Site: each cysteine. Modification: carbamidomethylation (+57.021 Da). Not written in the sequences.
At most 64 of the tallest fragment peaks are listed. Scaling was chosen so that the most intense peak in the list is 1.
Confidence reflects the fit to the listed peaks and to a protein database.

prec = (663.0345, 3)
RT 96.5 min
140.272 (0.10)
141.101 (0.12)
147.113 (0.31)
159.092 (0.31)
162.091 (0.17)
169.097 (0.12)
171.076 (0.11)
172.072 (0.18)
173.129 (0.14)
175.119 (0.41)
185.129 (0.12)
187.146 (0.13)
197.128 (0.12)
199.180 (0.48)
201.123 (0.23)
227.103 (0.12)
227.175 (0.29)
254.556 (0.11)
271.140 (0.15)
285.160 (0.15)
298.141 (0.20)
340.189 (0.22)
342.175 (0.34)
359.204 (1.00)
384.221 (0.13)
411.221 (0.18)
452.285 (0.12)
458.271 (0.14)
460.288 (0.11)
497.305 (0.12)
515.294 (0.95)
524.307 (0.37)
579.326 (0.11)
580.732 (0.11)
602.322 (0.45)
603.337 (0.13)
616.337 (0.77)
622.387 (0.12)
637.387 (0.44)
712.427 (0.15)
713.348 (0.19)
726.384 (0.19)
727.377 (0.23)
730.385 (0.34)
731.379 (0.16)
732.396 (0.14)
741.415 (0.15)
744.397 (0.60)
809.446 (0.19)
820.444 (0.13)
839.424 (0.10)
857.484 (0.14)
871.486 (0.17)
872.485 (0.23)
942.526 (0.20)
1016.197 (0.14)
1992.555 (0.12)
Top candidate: no confident match
Neutral mass: 1986.082 Da

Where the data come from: The biological material was derived from Homo sapiens. Human fingertip amputations were treated with a silicone finger cap with a reservoir from which wound fluid was collected at regular intervals during regeneration. Wound fluid proteomes were profiled by gel-based LC-MS/MS to characterize four clinically defined regeneration phases (coagulation, hypergranulation, proliferation, epithelialization). Each wound fluid sample was separated on a gel and cut into several regions that were measured separately. Recorded for this sample: material: wound fluid; clinical group: fingertip amputation wound; treatment: silicone finger cap. The proteins had been digested by trypsin. These spectra were measured on Q Exactive HF.